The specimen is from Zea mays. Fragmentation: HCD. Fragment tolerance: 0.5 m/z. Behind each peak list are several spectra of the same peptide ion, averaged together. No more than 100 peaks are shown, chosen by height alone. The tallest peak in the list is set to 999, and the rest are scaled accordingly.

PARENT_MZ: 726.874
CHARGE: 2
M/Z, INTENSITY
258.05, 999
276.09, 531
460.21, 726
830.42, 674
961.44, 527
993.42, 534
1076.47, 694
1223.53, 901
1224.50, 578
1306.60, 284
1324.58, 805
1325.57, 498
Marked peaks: 276.09: y2 +EK; 460.21: y4 +IA; 830.42: y7 +IQE; 961.44: y8 +M; 1076.47: y9 +D; 1223.53: y10 +F; 1324.58: y11 +T; 993.42: b8; 1306.60: b11 +IAE; 258.05: y2-H2O; 1224.50: y10 M+1; 1325.57: y11 M+1
Potential peptides:
1. KTFDMIQEIAEK (confidence 99%)
Modifications: none
Theoretical neutral mass: 1451.7330 Da
Intensity explained: 100%
Bond coverage: 8 of 11
Stretches of unproven order: I6-E8, I9-A10